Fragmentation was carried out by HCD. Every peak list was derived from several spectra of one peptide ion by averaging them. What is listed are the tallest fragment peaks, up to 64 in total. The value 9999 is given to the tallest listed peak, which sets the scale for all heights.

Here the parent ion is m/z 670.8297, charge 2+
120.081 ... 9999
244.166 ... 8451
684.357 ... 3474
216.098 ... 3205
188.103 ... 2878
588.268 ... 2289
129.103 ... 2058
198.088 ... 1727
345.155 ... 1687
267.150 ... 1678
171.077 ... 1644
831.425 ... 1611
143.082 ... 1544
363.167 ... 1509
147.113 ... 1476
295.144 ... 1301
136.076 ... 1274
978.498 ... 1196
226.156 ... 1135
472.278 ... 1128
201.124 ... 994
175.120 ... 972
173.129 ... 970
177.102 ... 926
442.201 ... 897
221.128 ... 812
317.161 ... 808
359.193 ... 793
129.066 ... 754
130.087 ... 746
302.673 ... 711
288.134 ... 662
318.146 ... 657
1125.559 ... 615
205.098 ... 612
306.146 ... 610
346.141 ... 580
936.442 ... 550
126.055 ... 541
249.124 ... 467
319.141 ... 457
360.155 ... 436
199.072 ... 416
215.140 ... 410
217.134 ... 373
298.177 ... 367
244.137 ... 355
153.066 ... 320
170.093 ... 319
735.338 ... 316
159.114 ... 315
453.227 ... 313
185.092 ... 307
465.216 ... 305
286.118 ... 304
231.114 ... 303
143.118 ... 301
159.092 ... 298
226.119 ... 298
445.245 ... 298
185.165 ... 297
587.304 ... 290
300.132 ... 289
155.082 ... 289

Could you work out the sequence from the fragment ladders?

For precursor m/z 670.8297 and charge 2+: neutral mass 1339.645 Da.

y series, C-terminal residue first, counted from water plus a proton (19.018):
y1 147.113: +128.095 = K
y2 244.166: +97.053 = P
y3 359.193: +115.027 = D
y4 472.278: +113.085 = L/I
y5 587.304: +115.026 = D
y6 684.357: +97.053 = P
y7 831.425: +147.068 = F
y8 978.498: +147.073 = F
y9 1125.559: +147.061 = F
Going from the last y ion to the whole peptide (MH+): 215.09 = a mass that would fit N + T, or Q + S

b-ion ladder, read starting at the N-terminus, from a single proton (1.007):
b2 216.098: +215.091 = a mass that would fit N + T, or Q + S
b3 363.167: +147.069 = F

Partial sequence: <215.091>FFFPDLDPK. Any L could be I.

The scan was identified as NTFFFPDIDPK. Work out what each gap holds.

The gap of 215.091 is NT, calculated 215.091.
Total: 1339.645 Da calculated, 1339.645 Da from the precursor.

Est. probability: 99%
What each peak is:
Imm-F 120.08
y2 244.17
y6 684.36
b2 216.10
a2 188.10
y1-H2O 129.10
b2-H2O 198.09
b3-H2O 345.16
int(FF-CO) 267.15
y7 831.43
b3 363.17
y1 147.11
int(FF) 295.14
y8 978.50
y2-H2O 226.16
y4 472.28
int(TF-CO) 221.13
y3 359.19
y1-NH3 130.09
y9 1125.56
b3-NH3 346.14
int(TF) 249.12
int(FPD) 360.16
b2-NH3 199.07
int(TF-H2O) 231.11
y5 587.30